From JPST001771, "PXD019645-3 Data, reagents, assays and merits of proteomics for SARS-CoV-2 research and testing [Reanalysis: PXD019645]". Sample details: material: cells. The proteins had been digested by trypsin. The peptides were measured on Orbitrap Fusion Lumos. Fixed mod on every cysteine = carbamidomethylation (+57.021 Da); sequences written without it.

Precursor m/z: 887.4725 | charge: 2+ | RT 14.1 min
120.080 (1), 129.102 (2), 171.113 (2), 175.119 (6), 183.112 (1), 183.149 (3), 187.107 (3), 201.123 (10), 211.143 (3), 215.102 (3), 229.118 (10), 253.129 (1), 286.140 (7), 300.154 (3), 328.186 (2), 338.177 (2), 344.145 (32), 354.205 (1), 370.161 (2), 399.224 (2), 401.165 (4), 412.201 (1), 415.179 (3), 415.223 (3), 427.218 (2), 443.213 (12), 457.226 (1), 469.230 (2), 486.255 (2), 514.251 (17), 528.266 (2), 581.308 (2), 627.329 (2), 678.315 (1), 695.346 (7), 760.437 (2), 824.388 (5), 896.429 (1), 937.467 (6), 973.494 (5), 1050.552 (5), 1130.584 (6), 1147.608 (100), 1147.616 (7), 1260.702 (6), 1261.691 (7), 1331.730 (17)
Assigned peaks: 175.119 [y(1)]; 581.308 [y(4)]; 695.346 [y(5)]; 824.388 [y(6)]; 937.467 [y(7)]; 1050.552 [y(8)]; 1147.608 [y(9)]; 1260.702 [y(10)]; 1331.730 [y(11)]; 229.118 [b(2)]; 344.145 [b(3)]; 443.213 [b(4)]; 514.251 [b(5)]; 627.329 [b(6)]; 678.315 [y(5)-NH3]; 1130.584 [y(9)-NH3]; 201.123 [a(2)]; 486.255 [a(5)]; 171.113 [internal VA]; 183.149 [internal LP-CO]; 187.107 [internal DV-CO]; 211.143 [internal LP]; 215.102 [internal DV]; 286.140 [internal DVA]; 328.186 [internal LDV]; 399.224 [internal LDVA]
Leading candidate: DLDVALPIIENYKDR
Certainty: secure
Chemical formula: C79H128N20O26 | Share of listed intensity explained: 83% | Order not fixed by the main ion series: D1-L2, Y12-D14